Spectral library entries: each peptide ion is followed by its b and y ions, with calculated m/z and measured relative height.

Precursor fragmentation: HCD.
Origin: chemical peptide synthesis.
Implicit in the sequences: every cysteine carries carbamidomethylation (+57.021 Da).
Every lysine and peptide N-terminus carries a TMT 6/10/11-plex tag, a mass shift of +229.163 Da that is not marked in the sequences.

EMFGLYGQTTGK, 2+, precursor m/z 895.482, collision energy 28
    359.213|89 b1
    376.276|85 y1
    433.297|55 y2
    490.253|84 b2
    534.345|45 y3
    635.393|52 y4
    637.322|65 b3
    694.343|46 b4
    716.379|5 y11++
    763.451|16 y5
    807.427|89 b5
    820.473|100 y6
    970.491|58 b6
    983.536|79 y7
    1027.512|15 b7
    1096.620|15 y8
    1153.641|51 y9
    1155.571|21 b8
    1256.618|12 b9
    1300.710|36 y10
    1357.666|8 b10
    1414.687|14 b11
    1431.750|30 y11

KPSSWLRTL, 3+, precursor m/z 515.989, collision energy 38
    132.102|10 y1
    233.150|21 y2
    294.218|100 b1++
    342.744|5 b2++
    386.260|14 b3++
    389.251|8 y3
    429.776|43 b4++
    502.335|14 y4
    522.816|82 b5++
    579.358|37 b6++
    587.428|22 b1
    688.414|14 y5
    775.446|12 y6
    862.478|17 y7
    959.531|88 y8

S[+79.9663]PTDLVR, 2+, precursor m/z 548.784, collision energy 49
    175.119|100 y1
    274.187|8 y2
    387.271|67 y3
    397.169|13 b1
    502.298|6 y4
    603.346|6 y5
    700.399|16 y6
    710.296|9 b4

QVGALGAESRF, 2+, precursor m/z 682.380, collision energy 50
    166.086|6 y1
    322.187|6 y2
    358.229|100 b1
    409.219|26 y3
    454.235|2 y9++
    457.297|26 b2
    514.319|69 b3
    538.262|2 y4
    585.356|78 b4
    666.321|3 y6
    698.440|16 b5
    755.461|29 b6
    779.405|2 y7
    826.498|4 b7
    907.463|4 y9
    1006.532|3 y10

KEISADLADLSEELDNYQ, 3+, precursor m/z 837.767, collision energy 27
    147.076|33 y1
    310.140|34 y2
    424.183|5 y3
    539.210|3 y4
    551.829|10 b6++
    608.371|11 b7++
    643.890|22 b8++
    652.294|4 y5
    701.403|63 b9++
    757.945|66 b10++
    801.461|36 b11++
    865.982|40 b12++
    930.504|100 b13++
    987.046|27 b14++
    1044.559|41 b15++
    1101.581|42 b16++
    1183.112|16 b17++

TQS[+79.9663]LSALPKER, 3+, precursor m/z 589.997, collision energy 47
    175.119|100 y1
    304.162|9 y2
    331.218|45 b1
    379.740|27 y4++
    436.282|8 y5++
    459.276|29 b2
    471.800|6 y6++
    515.316|13 y7++
    571.858|5 y8++
    661.419|8 y3
    758.472|53 y4
    871.556|8 y5
    942.593|9 y6
    1029.625|15 y7

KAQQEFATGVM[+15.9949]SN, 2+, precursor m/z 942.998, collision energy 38
    133.061|10 y1
    220.093|11 y2
    367.128|24 y3
    466.197|1 y4
    587.428|34 b1
    595.850|100 b6++
    624.266|2 y6
    631.369|87 b7++
    658.465|15 b2
    681.893|49 b8++
    710.403|100 b9++
    759.938|23 b10++
    786.524|20 b3
    833.455|3 b11++
    914.582|15 b4
    1043.625|32 b5
    1190.693|22 b6
    1261.730|14 b7
    1362.778|5 b8
    1419.800|9 b9
    1518.868|2 b10

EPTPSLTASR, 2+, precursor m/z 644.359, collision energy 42
    175.119|50 y1
    262.151|8 y2
    333.188|8 y3
    359.213|100 b1
    366.206|4 y7++
    434.236|15 y4
    456.266|10 b2
    547.320|6 y5
    557.313|43 b3
    634.352|8 y6
    731.405|33 y7
    741.398|27 b5
    832.452|4 y8
    854.482|8 b6
    929.505|85 y9
    955.530|5 b7
    1026.567|2 b8

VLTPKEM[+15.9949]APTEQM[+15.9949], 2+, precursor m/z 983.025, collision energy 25
    166.053|2 y1
    294.112|8 y2
    329.239|31 b1
    423.154|2 y3
    442.323|30 b2
    543.370|55 b3
    563.865|5 b6++
    621.255|38 y5
    637.383|5 b7++
    672.902|20 b8++
    692.292|10 y6
    711.844|5 y10++
    721.428|3 b9++
    762.368|4 y11++
    771.952|15 b10++
    818.910|5 y12++
    836.473|54 b11++
    839.327|5 y7
    900.503|100 b12++
    968.370|3 y8
    997.681|6 b5
    1126.724|11 b6
    1273.759|8 b7
    1344.796|24 b8
    1422.681|27 y10
    1523.728|12 y11
    1542.897|2 b10
    1636.812|10 y12
    1671.939|6 b11

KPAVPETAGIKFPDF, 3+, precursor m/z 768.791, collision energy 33
    166.086|1 y1
    281.113|2 y2
    294.218|12 b1++
    378.166|21 y3
    378.263|32 b3++
    427.797|100 b4++
    476.323|3 b5++
    525.234|13 y4
    540.845|31 b6++
    562.321|1 y8++
    587.428|24 b1
    591.368|29 b7++
    626.887|22 b8++
    655.398|29 b9++
    711.940|9 b10++
    725.893|12 y11++
    755.518|10 b3
    854.586|29 b4
    882.492|20 y5
    890.569|15 b11++
    964.103|9 b12++
    995.576|4 y6
    1052.598|17 y7
    1080.682|3 b6
    1123.635|7 y8
    1181.729|1 b7
    1224.683|6 y9
    1252.767|1 b8
    1309.788|2 b9
    1353.725|2 y10
    1422.872|1 b10
    1450.778|13 y11

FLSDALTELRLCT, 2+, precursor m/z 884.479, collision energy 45
    280.096|15 y2
    377.239|77 b1
    393.180|2 y3
    490.323|25 b2
    549.281|5 y4
    577.355|10 b3
    662.365|26 y5
    688.393|1 b10++
    692.382|100 b4
    763.419|68 b5
    791.408|5 y6
    876.503|25 b6
    892.456|4 y7
    977.551|11 b7
    1005.540|2 y8
    1076.577|21 y9
    1106.593|9 b8
    1191.604|2 y10
    1219.677|3 b9
    1278.636|4 y11
    1391.720|3 y12

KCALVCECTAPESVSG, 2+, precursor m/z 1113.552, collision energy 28
    163.071|3 y2
    349.172|3 y4
    575.267|86 y6
    587.428|9 b1
    646.304|10 y7
    740.380|16 b8++
    747.459|2 b2
    790.904|36 b9++
    826.422|100 b10++
    874.949|4 b11++
    907.383|2 y9
    931.580|12 b4
    939.470|28 b12++
    982.986|25 b13++
    1030.648|19 b5
    1032.520|17 b14++
    1076.036|8 b15++
    1190.679|4 b6
    1196.456|2 y11
    1319.722|6 b7
    1479.752|4 b8
    1580.800|6 b9
    1651.837|17 b10

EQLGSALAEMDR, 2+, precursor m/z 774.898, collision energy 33
    175.119|100 y1
    290.146|5 y2
    359.213|47 b1
    421.186|31 y3
    487.271|49 b2
    550.229|5 y4
    600.355|26 b3
    621.266|9 y5
    657.377|11 b4
    734.350|7 y6
    744.409|19 b5
    805.387|7 y7
    815.446|42 b6
    892.419|10 y8
    928.530|31 b7
    949.441|41 y9
    999.567|20 b8
    1062.525|22 y10
    1128.610|28 b9
    1190.583|26 y11
    1259.650|6 b10
    1374.677|41 b11

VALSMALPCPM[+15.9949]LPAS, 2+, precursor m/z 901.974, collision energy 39
    177.087|3 y2
    274.140|35 y3
    329.239|12 b1
    387.224|8 y4
    400.276|17 b2
    513.360|20 b3
    600.392|28 b4
    631.312|5 y6
    731.432|40 b5
    802.469|100 b6
    915.553|69 b7
    1172.637|9 b9